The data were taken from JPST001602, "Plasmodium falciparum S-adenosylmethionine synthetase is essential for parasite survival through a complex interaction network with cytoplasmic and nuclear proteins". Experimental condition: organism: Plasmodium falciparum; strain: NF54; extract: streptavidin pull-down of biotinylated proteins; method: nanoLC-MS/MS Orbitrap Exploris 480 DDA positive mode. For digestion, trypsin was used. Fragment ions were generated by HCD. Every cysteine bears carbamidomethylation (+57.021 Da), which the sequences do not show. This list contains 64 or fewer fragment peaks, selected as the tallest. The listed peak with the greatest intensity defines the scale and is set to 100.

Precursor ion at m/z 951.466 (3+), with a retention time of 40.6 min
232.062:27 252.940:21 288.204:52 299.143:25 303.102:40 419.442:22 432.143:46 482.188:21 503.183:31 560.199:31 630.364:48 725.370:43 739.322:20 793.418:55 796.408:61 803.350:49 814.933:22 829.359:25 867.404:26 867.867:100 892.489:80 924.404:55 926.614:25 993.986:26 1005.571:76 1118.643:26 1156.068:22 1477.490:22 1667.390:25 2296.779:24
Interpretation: NN[Deamidated]NTVSHVIEDHDEEILVYLNDIR
Confidence: tentative
Alternatives: NNN[Deamidated]TVSHVIEDHDEEILVYLNDIR, speculative; N[Deamidated]NNTVSHVIEDHDEEILVYLNDIR, speculative
Observed mass: 2851.376 Da
Peak labels, assuming the first: 867.867 = b_15++; 892.489 = y_7; 1005.571 = y_8; 793.418 = y_6; 924.404 = b_16++; 288.204 = y_2; 803.350 = b_14++; 630.364 = y_5; 1118.643 = y_9; 867.404 = b_8; 814.933 = y_13++